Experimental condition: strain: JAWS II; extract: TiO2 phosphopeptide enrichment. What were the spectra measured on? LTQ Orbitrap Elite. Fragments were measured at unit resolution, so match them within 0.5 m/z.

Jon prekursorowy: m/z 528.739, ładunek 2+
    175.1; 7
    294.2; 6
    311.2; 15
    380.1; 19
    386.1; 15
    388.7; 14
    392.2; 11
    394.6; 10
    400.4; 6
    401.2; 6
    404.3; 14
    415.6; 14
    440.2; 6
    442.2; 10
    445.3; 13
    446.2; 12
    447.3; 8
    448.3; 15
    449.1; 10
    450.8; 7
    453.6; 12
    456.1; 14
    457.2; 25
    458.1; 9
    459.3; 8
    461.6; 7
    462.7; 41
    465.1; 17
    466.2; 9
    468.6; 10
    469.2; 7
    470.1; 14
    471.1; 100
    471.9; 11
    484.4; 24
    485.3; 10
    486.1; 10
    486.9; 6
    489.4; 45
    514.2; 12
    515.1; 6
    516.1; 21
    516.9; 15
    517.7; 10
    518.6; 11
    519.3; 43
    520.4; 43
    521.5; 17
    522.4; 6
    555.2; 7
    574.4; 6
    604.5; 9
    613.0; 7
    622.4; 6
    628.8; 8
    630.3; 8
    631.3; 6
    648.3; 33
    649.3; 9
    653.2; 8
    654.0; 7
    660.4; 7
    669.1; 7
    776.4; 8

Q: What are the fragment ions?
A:
  175.1 y1
  311.2 b3-H3PO4
  388.7 y6++
  392.2 b3-NH3
  404.3 y3
  440.2 b4-H3PO4
  445.3 y7++
  519.3 y4
  555.2 b5-H3PO4
  630.3 y5-H2O
  648.3 y5
  649.3 y5 isotope
  653.2 b5
  776.4 y6

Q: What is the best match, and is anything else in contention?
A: S(ph)IQEDTKR
Est. probability: 0.99

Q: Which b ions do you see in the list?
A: b5.